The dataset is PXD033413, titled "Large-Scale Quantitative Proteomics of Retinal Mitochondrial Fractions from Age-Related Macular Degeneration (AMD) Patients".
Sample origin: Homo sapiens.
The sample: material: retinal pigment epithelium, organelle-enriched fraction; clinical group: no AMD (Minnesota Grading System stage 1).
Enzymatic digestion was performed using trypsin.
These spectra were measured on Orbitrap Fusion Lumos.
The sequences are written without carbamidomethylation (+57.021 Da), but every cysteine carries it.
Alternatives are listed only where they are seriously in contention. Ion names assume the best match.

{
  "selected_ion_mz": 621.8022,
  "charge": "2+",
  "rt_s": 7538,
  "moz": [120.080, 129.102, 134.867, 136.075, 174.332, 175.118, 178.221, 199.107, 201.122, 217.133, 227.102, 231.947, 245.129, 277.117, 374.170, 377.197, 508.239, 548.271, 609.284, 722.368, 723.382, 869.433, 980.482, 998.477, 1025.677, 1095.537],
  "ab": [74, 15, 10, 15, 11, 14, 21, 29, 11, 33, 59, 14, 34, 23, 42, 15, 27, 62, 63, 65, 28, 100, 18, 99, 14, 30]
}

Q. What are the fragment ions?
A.
175.118 y1 +R
377.197 y3 +MA
508.239 y4 +M
609.284 y5 +T
722.368 y6 +L
869.433 y7 +F
998.477 y8 +E
1095.537 y9 +P
548.271 y9++
245.129 b2 +FP
374.170 b3 +E
980.482 y8-H2O
217.133 a2
199.107 internal PE-CO
227.102 internal PE
277.117 internal EF
120.080 immonium F

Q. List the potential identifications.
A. FPEFLTMMAR
Probability correct: 0.99